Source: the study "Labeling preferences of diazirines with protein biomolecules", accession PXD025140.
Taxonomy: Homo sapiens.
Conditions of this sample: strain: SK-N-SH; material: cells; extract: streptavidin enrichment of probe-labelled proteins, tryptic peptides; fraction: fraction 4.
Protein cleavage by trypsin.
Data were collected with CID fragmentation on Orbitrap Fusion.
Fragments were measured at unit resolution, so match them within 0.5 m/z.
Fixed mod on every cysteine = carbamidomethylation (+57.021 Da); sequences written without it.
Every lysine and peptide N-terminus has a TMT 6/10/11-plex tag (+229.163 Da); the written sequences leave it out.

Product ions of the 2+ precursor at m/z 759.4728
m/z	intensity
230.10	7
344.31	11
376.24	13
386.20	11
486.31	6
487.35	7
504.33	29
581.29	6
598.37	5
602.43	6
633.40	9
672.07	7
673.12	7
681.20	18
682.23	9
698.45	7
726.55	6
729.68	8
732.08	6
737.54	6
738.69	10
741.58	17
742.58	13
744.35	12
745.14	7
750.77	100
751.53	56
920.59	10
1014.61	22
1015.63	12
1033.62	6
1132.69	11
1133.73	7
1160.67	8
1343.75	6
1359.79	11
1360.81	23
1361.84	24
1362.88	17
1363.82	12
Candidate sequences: {"RVISSIEQK": "75%", "RVLSSIEQK": "25%"}
Precursor neutral mass: 1516.931 Da
What each peak is for the first candidate: [(376.24, "y1"), (504.33, "y2"), (633.40, "y3"), (920.59, "y6"), (1033.62, "y7"), (1132.69, "y8"), (386.20, "b1"), (598.37, "b3"), (1014.61, "b7"), (486.31, "y2-H2O"), (487.35, "y2-NH3"), (581.29, "b3-NH3"), (750.77, "parent-H2O(2+)"), (1133.73, "y8 iso1")]